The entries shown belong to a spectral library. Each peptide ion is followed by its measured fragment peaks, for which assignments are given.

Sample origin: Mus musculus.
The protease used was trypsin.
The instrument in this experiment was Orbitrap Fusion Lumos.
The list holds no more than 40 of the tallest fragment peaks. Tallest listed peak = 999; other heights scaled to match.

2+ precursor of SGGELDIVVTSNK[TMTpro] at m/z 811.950
> 753.441 (Intensität 999) (y4)
> 852.510 (Intensität 716) (y5)
> 451.319 (Intensität 695) (y1)
> 331.124 (Intensität 669) (b4)
> 652.394 (Intensität 546) (y3)
> 559.235 (Intensität 472) (b6)
> 187.071 (Intensität 448) (internal-GE)
> 305.214 (Intensität 436) (intact tag)
> 230.170 (Intensität 431)
> 951.578 (Intensität 350) (y6)
> 541.224 (Intensität 344) (b6-18)
> 388.287 (Intensität 342)
> 565.362 (Intensität 339) (y2)
> 202.082 (Intensität 323) (b3)
> 229.118 (Intensität 243) (internal-LD)
> 399.187 (Intensität 236)
> 244.092 (Intensität 234) (internal-GGE)
> 444.208 (Intensität 232) (b5)
> 313.114 (Intensität 211) (b4-18)
> 201.123 (Intensität 200) (internal-VT)
> 303.129 (Intensität 183) (a4)
> 426.198 (Intensität 174) (b5-18)
> 300.155 (Intensität 166) (internal-GEL)
> 446.151 (Intensität 160)
> 428.141 (Intensität 160)
> 672.319 (Intensität 154) (b7)
> 243.133 (Intensität 133) (internal-EL)
> 415.182 (Intensität 125) (internal-GELD)
> 472.203 (Intensität 119)
> 513.230 (Intensität 113)
> 416.213 (Intensität 111) (a5)
> 145.060 (Intensität 111) (b2)
> 328.186 (Intensität 111) (internal-DIV)
> 357.176 (Intensität 107) (internal-GGEL)
> 658.304 (Intensität 101)
> 404.282 (Intensität 98)
> 454.192 (Intensität 98)
> 385.172 (Intensität 95)
> 1064.662 (Intensität 95) (y7)
> 580.361 (Intensität 94)
Conf.: confident

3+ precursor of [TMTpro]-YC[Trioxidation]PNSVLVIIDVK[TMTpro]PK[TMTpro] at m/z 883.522
> 511.319 (Intensität 999)
> 468.277 (Intensität 645) (b1)
> 548.372 (Intensität 335) (y2)
> 305.214 (Intensität 215) (intact tag)
> 451.319 (Intensität 207) (y1)
> 230.170 (Intensität 131)
> 537.299 (Intensität 131)
> 440.282 (Intensität 121) (a1)
> 212.102 (Intensität 101)
> 323.224 (Intensität 94)
> 120.080 (Intensität 89)
> 299.135 (Intensität 88) (internal-PNS)
> 388.287 (Intensität 86)
> 136.075 (Intensität 83) (Y immonium)
> 510.316 (Intensität 83)
> 398.203 (Intensität 71) (internal-PNSV)
> 380.192 (Intensität 70)
> 511.288 (Intensität 70) (internal-PNSVL)
> 175.118 (Intensität 65)
> 1194.768 (Intensität 60) (y5)
> 281.124 (Intensität 59) (internal-PNS-18)
> 647.401 (Intensität 59) (internal-DVK[TMTpro])
> 418.298 (Intensität 55)
> 110.071 (Intensität 51)
> 467.274 (Intensität 50)
> 540.375 (Intensität 49) (y4(2+))
> 1307.851 (Intensität 48) (y6)
> 610.355 (Intensität 44) (internal-PNSVLV)
> 619.270 (Intensität 43) (b2)
> 1420.935 (Intensität 41) (y7)
> 980.673 (Intensität 41) (y3)
> 1079.739 (Intensität 40) (y4)
> 530.360 (Intensität 39) (y2-18)
> 873.573 (Intensität 39)
> 483.291 (Intensität 36)
> 832.470 (Intensität 36)
> 760.490 (Intensität 35) (internal-IDVK[TMTpro])
> 211.144 (Intensität 34)
> 461.303 (Intensität 33)
> 229.118 (Intensität 33)
Conf.: fairly confident